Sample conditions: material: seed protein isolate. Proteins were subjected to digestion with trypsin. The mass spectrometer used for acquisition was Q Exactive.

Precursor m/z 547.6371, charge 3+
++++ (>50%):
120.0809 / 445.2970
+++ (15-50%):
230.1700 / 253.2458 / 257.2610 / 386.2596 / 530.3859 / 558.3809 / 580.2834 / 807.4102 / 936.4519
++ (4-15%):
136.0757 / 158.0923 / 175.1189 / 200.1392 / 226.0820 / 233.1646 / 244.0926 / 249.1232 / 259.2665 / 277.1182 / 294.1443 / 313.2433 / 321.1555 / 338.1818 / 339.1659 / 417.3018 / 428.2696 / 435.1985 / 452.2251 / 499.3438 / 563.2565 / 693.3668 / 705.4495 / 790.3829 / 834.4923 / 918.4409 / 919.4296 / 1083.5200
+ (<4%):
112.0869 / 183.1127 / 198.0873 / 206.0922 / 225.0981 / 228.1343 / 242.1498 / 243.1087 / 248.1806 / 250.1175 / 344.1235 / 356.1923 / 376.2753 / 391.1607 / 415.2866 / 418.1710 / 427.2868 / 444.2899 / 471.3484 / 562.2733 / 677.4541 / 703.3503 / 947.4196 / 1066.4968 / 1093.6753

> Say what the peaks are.
175.1189 y1
338.1818 y2
452.2251 y3
580.2834 y4
693.3668 y5
807.4102 y6
936.4519 y7
1083.5200 y8
445.2970 b2
558.3809 b3
705.4495 b4
834.4923 b5
158.0923 y1-NH3
321.1555 y2-NH3
435.1985 y3-NH3
562.2733 y4-H2O
563.2565 y4-NH3
790.3829 y6-NH3
918.4409 y7-H2O
919.4296 y7-NH3
1066.4968 y8-NH3
427.2868 b2-H2O
428.2696 b2-NH3
417.3018 a2
530.3859 a3
677.4541 a4
200.1392 int. NL-CO
226.0820 int. EN-H2O
228.1343 int. NL
242.1498 int. LQ
243.1087 int. QN
244.0926 int. EN
249.1232 int. FE-CO
277.1182 int. FE
356.1923 int. NLQ
391.1607 int. FEN
471.3484 int. K[+229.1629]I
112.0869 Imm-R-NH3
120.0809 Imm-F
136.0757 Imm-Y
230.1700 cleaved tag

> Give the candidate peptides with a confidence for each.
SK[+229.1629]IFENLQNYR
Probability correct: 0.99

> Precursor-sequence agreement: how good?
The error is +0.6 ppm relative to the theoretical m/z of 547.6368.

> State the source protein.
Provicilin (P02854, Pisum sativum), residues 51 to 61 (other genes whose proteins hold it: 18).